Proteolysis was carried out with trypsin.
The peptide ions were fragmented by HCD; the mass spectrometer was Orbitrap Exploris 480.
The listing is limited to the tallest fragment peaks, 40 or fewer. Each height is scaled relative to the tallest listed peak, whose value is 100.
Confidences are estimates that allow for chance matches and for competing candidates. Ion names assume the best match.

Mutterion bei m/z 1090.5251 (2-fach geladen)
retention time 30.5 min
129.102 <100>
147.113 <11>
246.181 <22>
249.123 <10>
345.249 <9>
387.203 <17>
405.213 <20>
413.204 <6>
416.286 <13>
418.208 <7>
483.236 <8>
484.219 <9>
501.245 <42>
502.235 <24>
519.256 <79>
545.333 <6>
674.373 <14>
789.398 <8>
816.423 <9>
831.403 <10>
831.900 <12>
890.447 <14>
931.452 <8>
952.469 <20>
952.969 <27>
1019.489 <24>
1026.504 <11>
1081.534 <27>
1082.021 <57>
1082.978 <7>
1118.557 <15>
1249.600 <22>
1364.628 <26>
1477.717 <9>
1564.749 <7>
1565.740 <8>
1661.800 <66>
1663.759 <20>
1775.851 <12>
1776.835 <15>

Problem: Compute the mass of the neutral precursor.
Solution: Neutral mass: 2179.036 Da; formula: (m/z − 1.00728) × 2.

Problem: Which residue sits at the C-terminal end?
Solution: K, lysine.

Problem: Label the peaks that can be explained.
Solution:
m/z 147.113: y1
m/z 246.181: y2
m/z 345.249: y3
m/z 416.286: y4
m/z 545.333: y5
m/z 674.373: y6
m/z 789.398: y7
m/z 890.447: y8
m/z 1019.489: y9
m/z 1118.557: y10
m/z 1249.600: y11
m/z 1364.628: y12
m/z 1477.717: y13
m/z 1564.749: y14
m/z 1661.800: y15
m/z 831.403: y15++
m/z 1775.851: y16
m/z 952.469: y17++
m/z 405.213: b3
m/z 519.256: b4
m/z 816.423: b7
m/z 931.452: b8
m/z 129.102: y1-H2O
m/z 387.203: b3-H2O
m/z 501.245: b4-H2O
m/z 502.235: b4-NH3
m/z 249.123: a2
m/z 1082.021: precursor-NH3++
m/z 413.204: internal-PSLD
m/z 831.900: y15++ isotope
m/z 952.969: y17++ isotope
m/z 1565.740: y14 isotope

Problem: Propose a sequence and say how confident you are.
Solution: EFKNPSLDMVETDEEAVVK, 0.99

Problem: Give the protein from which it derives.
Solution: Uncharacterized protein (Amuc_1099, B2UR40), residues 230 to 248.

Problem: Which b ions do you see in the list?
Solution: b3, b4, b7 and b8.

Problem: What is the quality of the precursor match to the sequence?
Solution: The computed m/z is 1090.5250; the error is therefore +0.1 ppm.